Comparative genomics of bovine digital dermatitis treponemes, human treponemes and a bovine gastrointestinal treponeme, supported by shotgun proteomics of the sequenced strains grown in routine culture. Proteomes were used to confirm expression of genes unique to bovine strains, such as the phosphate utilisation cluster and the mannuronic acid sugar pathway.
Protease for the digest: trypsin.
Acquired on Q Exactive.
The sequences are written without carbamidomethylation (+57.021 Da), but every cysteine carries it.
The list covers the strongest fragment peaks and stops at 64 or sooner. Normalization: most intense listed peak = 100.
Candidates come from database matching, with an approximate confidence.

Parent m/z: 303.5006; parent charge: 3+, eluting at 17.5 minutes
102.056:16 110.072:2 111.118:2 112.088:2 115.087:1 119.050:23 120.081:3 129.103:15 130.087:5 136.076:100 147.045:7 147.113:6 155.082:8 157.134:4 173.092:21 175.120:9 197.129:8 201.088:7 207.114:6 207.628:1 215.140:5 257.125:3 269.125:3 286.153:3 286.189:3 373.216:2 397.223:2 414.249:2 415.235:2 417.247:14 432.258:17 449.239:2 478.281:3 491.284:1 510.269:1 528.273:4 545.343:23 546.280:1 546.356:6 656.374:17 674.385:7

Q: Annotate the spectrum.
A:
- E immonium, 102.056
- R-NH3 immonium, 112.088
- y1-H2O, 129.103
- y1-NH3, 130.087
- Y immonium, 136.076
- y1, 147.113
- int(AE-CO), 173.092
- int(AE), 201.088
- a2, 207.114
- y3-H2O 2+, 207.628
- int(ER), 286.153
- y2-NH3, 286.189
- y6 2+, 373.216
- y3-H2O, 414.249
- y3-NH3, 415.235
- y3, 432.258
- y4, 545.343
- y5-H2O, 656.374
- y5, 674.385

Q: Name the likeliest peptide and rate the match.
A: YAEIERK (prob. 99%)

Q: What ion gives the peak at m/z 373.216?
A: m/z 373.216 corresponds to y6 2+, i.e. the last 6 residues (AEIERK), charge 2+.

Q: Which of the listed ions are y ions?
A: y1, y3, y4, y5 and y6.

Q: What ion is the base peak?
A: m/z 136.076 is assigned as Y immonium, that is, the immonium ion of tyrosine.

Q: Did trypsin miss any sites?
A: missed=1; after R6.